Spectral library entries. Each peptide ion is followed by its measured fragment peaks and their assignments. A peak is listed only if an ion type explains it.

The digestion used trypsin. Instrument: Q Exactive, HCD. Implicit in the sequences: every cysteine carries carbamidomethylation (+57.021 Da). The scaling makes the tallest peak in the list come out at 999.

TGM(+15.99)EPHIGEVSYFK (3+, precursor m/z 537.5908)
120.08; 999 "immonium F"
129.10; 300 "y1-H2O"
130.09; 193 "y1-NH3"
131.08; 129 "a2"
136.08; 336 "immonium Y"
147.11; 285 "y1"
159.08; 160 "b2"
207.12; 85 "int(PH-CO)"
235.12; 202 "int(PH)"
294.18; 178 "y2"
540.28; 107 "y9 2+"
544.28; 72 "y4"
588.81; 154 "y10 2+"
829.41; 196 "y7"
942.49; 96 "y8"
Posterior probability: 99%

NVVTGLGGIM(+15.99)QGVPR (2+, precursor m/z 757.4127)
143.12; 133 "int(GL-CO)"
169.13; 71 "int(VP-CO)"
171.11; 92 "int(GL)"
173.13; 69 "int(VT-CO)"
175.12; 183 "y1"
186.12; 999 "a2"
197.13; 91 "int(VP)"
201.12; 180 "int(VT)"
214.12; 759 "b2"
228.13; 70 "int(GLG)"
272.17; 466 "y2"
285.16; 66 "int(QGV)"
313.19; 275 "b3"
428.26; 73 "y4"
703.35; 74 "y6"
809.46; 104 "y8-CH4SO"
866.48; 319 "y9-CH4SO"
873.46; 95 "y8"
930.48; 310 "y9"
1036.59; 159 "y11-CH4SO"
1100.59; 117 "y11"
1137.64; 257 "y12-CH4SO"
1201.64; 192 "y12"
1236.71; 84 "y13-CH4SO"
Posterior probability: 99%

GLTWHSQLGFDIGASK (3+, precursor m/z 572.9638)
120.08; 733 "immonium F"
129.10; 341 "y1-H2O"
130.09; 144 "y1-NH3"
143.12; 999 "a2"
147.11; 215 "y1"
159.09; 120 "immonium W"
171.11; 272 "b2"
216.13; 92 "y2-H2O"
225.10; 128 "int(HS)"
234.14; 271 "y2"
244.17; 97 "a3"
305.18; 99 "y3"
320.12; 94 "int(GFD)"
324.14; 130 "int(WH)"
362.20; 438 "y4"
425.19; 166 "int(TWH)"
475.29; 357 "y5"
590.31; 257 "y6"
630.32; 212 "y12 2+"
737.38; 124 "y7"
792.38; 91 "b7-H2O"
794.40; 368 "y8"
810.39; 82 "b7"
907.49; 97 "y9"
1122.58; 137 "y11"
Posterior probability: 99%

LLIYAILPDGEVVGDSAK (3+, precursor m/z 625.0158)
129.10; 304 "y1-H2O"
136.08; 587 "immonium Y"
147.11; 312 "y1"
185.09; 230 "int(PD-CO)"
199.18; 681 "a2"
201.12; 340 "y2-NH3"
213.09; 445 "int(PD)"
227.18; 752 "b2"
229.12; 171 "int(EV)"
235.11; 383 "int(YA)"
249.16; 280 "int(IY-CO)"
270.11; 209 "int(PDG)"
277.15; 281 "int(IY)"
298.21; 238 "int(AIL)"
305.18; 498 "y3"
340.26; 232 "b3"
348.19; 909 "int(IYA)"
399.15; 397 "int(PDGE)"
461.28; 924 "int(LIYA)"
477.23; 982 "y5"
498.22; 178 "int(PDGEV)"
537.26; 501 "y11 2+"
546.36; 231 "a5"
574.36; 782 "b5"
576.30; 999 "y6"
675.37; 493 "y7"
687.44; 299 "b6"
861.43; 442 "y9"
976.46; 370 "y10"
1073.51; 584 "y11"
Posterior probability: 99%